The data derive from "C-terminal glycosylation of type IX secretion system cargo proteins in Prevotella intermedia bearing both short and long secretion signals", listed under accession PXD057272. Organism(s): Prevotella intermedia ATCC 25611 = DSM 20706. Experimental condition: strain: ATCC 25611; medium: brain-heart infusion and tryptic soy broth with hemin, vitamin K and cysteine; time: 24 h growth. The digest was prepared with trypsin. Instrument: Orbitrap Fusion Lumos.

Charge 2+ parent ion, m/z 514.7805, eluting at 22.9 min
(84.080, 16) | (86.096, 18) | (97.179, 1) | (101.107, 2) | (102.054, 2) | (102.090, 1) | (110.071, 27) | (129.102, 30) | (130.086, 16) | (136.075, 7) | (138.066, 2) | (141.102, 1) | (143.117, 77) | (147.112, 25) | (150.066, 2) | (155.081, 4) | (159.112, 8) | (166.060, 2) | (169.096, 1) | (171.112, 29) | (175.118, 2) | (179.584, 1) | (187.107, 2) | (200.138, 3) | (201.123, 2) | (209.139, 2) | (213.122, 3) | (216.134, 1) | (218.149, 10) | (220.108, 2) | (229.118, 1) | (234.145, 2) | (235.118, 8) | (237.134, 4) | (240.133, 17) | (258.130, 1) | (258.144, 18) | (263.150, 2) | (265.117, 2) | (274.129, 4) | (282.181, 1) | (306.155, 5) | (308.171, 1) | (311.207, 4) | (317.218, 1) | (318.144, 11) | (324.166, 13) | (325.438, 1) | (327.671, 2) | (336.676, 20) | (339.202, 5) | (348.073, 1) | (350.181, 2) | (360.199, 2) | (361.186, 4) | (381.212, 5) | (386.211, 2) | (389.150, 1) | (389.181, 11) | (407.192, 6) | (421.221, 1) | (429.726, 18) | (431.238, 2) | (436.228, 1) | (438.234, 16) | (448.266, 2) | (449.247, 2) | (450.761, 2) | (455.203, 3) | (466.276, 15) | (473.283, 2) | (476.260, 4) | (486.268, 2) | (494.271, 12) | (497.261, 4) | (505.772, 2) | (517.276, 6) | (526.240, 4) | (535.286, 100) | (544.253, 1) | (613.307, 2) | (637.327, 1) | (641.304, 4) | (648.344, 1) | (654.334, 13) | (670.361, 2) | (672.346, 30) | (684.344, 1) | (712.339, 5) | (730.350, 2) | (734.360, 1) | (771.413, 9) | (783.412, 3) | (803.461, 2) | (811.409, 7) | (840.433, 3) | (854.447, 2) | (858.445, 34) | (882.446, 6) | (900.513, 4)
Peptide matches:
- GLSVHPGYAK (confident, 99%)
Mods: none
Elemental formula: C47H73N13O13
Calculated mass: 1027.5451 Da
Explained intensity: 84%
Bond coverage: 9 of 9
Protein match: Peptidase T (pepT, A0A2A6EH26)
Protein positions: 218-227
Observed mass: 1027.546 Da
Order taken from the database: none
Explained peaks: 535.286 [y5] | 143.117 [a2] | 858.445 [y8] | 672.346 [y6] | 129.102 [y1-H2O] | 171.112 [b2] | 110.071 [imm. H] | 147.112 [y1] | 336.676 [y6²⁺] | 258.144 [b3] | 429.726 [y8²⁺] | 86.096 [imm. L/I] | 240.133 [b3-H2O] | 84.080 [imm. K-NH3] | 130.086 [y1-NH3] | 438.234 [y4] | 466.276 [a5] | 324.166 [int(SVH)] | 494.271 [b5] | 389.181 [int(PGYA)] | 318.144 [int(PGY)] | 218.149 [y2] | 771.413 [y7] | 159.112 [int(SV-CO)] | 235.118 [int(HP)] | 136.075 [imm. Y] | 811.409 [b8] | 882.446 [b9] | 306.155 [int(SVH-H2O)] | 381.212 [y3] | 339.202 [b4-H2O] | 155.081 [int(PG)] | 237.134 [int(VH)] | 476.260 [b5-H2O] | 783.412 [a8] | 840.433 [y8-H2O] | 200.138 [y2-H2O] | 455.203 [int(HPGY)] | 854.447 [a9] | 386.211 [y7²⁺] | 101.107 [imm. K] | 486.268 [y9²⁺] | 505.772 [precursor-H2O²⁺] | 187.107 [int(SV)] | 201.123 [y2-NH3] | 209.139 [int(VH-CO)] | 648.344 [b7] | 421.221 [int(SVHP)] | 169.096 [int(SV-H2O)]